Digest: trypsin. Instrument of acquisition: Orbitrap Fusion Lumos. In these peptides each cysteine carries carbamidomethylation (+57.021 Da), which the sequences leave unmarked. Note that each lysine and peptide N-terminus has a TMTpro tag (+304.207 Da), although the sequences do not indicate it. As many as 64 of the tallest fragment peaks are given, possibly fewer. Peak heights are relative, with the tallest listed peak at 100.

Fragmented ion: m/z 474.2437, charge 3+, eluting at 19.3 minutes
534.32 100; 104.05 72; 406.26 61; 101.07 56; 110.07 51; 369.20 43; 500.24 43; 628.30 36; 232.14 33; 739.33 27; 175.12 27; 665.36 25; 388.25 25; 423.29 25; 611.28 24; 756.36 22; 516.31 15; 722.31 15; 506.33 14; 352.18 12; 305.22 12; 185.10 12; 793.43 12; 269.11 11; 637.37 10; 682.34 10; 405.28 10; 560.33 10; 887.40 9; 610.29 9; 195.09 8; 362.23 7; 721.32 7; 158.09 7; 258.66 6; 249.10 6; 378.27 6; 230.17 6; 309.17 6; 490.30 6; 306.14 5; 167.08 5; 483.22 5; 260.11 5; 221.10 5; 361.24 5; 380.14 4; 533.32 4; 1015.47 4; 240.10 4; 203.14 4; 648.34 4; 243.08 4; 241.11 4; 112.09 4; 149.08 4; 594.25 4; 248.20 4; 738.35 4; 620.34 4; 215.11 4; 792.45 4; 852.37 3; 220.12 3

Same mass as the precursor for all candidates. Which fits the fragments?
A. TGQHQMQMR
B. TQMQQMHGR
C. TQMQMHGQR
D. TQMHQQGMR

Choice B, TQMQQMHGR. Matched b and y ions per candidate: 3 for A, 13 for B, 9 for C and 7 for D.

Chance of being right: 99%
Peak labels:
m/z 534.32: b2
m/z 104.05: imm M
m/z 406.26: b1
m/z 101.07: imm Q
m/z 110.07: imm H
m/z 369.20: y3
m/z 500.24: y4
m/z 628.30: y5
m/z 232.14: y2
m/z 739.33: y6-NH3
m/z 175.12: y1
m/z 665.36: b3
m/z 611.28: y5-NH3
m/z 756.36: y6
m/z 516.31: b2-H2O
m/z 506.33: a2
m/z 352.18: y3-NH3
m/z 305.22: intact tag
m/z 185.10: y3 2+
m/z 793.43: b4
m/z 269.11: internal-MH
m/z 637.37: a3
m/z 887.40: y7
m/z 195.09: internal-HG
m/z 158.09: y1-NH3
m/z 378.27: a1
m/z 306.14: y5-NH3 2+
m/z 483.22: y4-NH3
m/z 260.11: internal-QM
m/z 1015.47: y8
m/z 648.34: b3-NH3
m/z 241.11: internal-MH-CO
m/z 112.09: imm R-NH3
m/z 215.11: y2-NH3